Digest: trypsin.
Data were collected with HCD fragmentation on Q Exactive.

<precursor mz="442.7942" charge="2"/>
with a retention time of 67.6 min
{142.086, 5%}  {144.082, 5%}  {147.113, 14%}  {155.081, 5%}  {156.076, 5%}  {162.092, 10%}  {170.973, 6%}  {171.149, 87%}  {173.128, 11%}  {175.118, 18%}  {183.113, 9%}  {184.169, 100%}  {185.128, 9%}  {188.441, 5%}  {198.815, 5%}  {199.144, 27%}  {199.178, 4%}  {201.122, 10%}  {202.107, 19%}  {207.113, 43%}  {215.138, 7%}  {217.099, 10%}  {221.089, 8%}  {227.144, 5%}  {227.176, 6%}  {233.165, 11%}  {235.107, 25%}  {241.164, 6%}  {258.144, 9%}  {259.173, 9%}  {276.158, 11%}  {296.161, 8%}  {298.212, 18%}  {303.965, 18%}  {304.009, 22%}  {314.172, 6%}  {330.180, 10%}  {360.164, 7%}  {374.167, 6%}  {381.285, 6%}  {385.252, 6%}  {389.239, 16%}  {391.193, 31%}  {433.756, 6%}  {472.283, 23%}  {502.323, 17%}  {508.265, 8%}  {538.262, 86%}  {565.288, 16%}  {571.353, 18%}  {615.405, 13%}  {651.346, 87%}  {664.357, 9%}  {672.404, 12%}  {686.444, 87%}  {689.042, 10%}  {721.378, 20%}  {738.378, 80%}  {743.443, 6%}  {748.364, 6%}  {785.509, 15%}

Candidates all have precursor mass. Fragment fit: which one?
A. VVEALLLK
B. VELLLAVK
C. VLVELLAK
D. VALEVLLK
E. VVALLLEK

Selected: E, VVALLLEK. Matched b and y ions per candidate: 4 for A, 2 for B, 2 for C, 2 for D and 8 for E.

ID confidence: secure
What each peak is:
* 147.113 = y1+
* 171.149 = a2+
* 199.144 = b2+
* 258.144 = y2-H2O+
* 276.158 = y2+
* 298.212 = internal-ALL
* 389.239 = y3+
* 502.323 = y4+
* 615.405 = y5+
* 686.444 = y6+
* 785.509 = y7+